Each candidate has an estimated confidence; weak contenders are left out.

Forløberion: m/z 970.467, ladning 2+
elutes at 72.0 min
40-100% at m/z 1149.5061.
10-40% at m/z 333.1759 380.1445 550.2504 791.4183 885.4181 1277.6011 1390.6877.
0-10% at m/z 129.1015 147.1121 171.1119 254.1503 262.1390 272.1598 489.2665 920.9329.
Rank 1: VATYDLKPEMSSEGVADK [almost certain]
Modifications: none; Molecular formula: C83H134N20O31S; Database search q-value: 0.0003; From protein: phosphoglycerate mutase (2,3-diphosphoglycerate-independent) (HPBE_LOCUS16338, A0A183G4B0); Measured neutral mass: 1938.919 Da
Identified fragments: 1149.5061 is y11 | 1277.6011 is y12 | 550.2504 is b5 | 333.1759 is y3 | 885.4181 is y16^2 | 380.1445 is int TYD | 791.4183 is b7 | 1390.6877 is y13 | 262.1390 is y2 | 272.1598 is b3 | 129.1015 is y1-18 | 489.2665 is y5 | 920.9329 is y17^2 | 147.1121 is y1 | 171.1119 is b2 | 254.1503 is b3-18

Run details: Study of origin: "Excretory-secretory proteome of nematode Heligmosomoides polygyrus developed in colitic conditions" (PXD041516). organism=Heligmosomoides polygyrus bakeri. Proteolysis was carried out with trypsin. These spectra were measured on LTQ Orbitrap Elite.